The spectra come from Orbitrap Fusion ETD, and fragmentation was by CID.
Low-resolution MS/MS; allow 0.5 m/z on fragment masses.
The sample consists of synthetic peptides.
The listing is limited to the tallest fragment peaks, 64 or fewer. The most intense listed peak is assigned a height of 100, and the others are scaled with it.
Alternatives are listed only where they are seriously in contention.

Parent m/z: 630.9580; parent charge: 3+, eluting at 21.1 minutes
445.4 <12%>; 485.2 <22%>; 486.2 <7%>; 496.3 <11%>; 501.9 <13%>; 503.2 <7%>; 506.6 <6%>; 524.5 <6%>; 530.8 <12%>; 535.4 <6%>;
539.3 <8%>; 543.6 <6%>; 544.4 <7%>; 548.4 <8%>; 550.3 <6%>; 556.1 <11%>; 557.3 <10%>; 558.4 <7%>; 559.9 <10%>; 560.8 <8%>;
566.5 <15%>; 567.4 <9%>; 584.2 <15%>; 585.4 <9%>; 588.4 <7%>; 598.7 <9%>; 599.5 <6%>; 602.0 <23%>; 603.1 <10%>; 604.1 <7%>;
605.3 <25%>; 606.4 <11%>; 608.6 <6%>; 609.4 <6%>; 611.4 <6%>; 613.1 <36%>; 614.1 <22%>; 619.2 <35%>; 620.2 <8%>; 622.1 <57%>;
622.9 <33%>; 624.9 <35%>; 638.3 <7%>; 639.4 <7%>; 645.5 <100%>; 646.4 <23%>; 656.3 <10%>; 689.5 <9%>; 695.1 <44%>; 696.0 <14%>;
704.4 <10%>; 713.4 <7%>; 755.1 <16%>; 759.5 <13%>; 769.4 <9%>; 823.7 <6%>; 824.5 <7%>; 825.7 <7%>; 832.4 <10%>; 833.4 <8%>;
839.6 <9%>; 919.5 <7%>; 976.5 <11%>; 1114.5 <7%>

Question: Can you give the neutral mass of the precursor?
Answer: 1889.852 Da = 3 × (m/z − 1.00728).

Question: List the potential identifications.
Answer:
1. EDEEVSAELGHQAPSHR [99%]

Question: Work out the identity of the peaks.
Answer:
m/z 445.4: y8++ or b8++
m/z 496.3: y4
m/z 501.9: y9++ or b9++
m/z 503.2: b4
m/z 566.5: y10++
m/z 598.7: b11++
m/z 602.0: y11++ or b5
m/z 624.9: parent-H2O+++
m/z 645.5: y12++
m/z 695.1: y6 or y13++
m/z 759.5: y14++
m/z 832.4: y7